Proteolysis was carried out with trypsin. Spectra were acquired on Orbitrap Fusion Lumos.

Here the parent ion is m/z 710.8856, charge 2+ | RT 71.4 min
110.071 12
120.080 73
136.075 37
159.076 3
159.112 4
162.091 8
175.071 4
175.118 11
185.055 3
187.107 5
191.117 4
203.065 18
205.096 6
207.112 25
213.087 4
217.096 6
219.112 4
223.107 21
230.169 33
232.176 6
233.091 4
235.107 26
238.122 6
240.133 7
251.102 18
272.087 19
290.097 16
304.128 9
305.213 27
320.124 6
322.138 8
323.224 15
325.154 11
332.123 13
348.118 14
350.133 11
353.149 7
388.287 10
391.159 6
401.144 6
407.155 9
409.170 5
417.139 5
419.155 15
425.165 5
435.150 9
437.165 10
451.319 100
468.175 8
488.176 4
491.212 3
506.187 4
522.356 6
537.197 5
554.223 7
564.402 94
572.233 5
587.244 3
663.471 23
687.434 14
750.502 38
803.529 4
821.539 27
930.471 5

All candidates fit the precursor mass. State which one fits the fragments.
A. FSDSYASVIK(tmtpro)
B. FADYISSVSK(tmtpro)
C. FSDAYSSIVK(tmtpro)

A
The matched b and y ions number 8 for A, 2 for B and 5 for C.

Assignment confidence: 99%
Marked peaks: F immonium = 120.080, Y immonium = 136.075, internal-AS = 159.076, internal-SV-CO = 159.112, internal-SD-CO = 175.071, internal-SD-H2O = 185.055, internal-SV = 187.107, internal-SD = 203.065, a2 = 207.112, b2-H2O = 217.096, internal-SY-CO = 223.107, internal-SY-H2O = 233.091, b2 = 235.107, internal-SY = 251.102, internal-SDS-H2O = 272.087, internal-SDS = 290.097, whole tag = 305.213, a3 = 322.138, b3-H2O = 332.123, b3 = 350.133, a4 = 409.170, b4-H2O = 419.155, b4 = 437.165, y1 = 451.319, y2 = 564.402, y3 = 663.471, y4 = 750.502, y5-H2O = 803.529, y5 = 821.539